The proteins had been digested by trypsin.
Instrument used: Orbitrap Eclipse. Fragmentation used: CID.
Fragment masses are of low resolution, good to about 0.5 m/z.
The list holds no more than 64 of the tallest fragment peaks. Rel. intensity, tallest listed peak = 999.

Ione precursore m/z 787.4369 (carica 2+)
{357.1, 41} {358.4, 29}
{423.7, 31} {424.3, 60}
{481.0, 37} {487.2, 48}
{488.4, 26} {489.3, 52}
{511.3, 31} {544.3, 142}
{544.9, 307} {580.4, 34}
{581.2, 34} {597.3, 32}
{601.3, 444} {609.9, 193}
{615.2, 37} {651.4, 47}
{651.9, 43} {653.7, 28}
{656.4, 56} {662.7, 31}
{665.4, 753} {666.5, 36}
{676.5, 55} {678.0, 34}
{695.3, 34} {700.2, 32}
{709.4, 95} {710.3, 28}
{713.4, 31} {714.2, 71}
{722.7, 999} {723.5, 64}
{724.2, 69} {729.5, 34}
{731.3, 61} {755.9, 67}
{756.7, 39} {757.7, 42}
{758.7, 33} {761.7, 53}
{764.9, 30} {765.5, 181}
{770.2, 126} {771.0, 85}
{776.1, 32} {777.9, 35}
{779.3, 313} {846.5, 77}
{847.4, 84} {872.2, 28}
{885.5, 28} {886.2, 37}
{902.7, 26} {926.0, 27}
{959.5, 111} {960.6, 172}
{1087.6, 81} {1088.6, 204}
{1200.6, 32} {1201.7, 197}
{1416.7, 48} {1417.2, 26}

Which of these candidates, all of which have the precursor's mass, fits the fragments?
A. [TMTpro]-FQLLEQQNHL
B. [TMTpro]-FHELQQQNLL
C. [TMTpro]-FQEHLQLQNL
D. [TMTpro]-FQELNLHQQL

It is C, [TMTpro]-FQEHLQLQNL.

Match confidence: 0.99
Matched peaks:
m/z 601.3: b(7)++
m/z 779.3: p-NH3++
m/z 544.3: b(6)++
m/z 959.5: b(5)
m/z 709.4: b(3)
m/z 1087.6: b(6)
m/z 846.5: b(4)
m/z 424.3: a(1)
m/z 487.2: y(4)
m/z 580.4: b(2)
m/z 1200.6: b(7)
m/z 710.3: b(3) 13C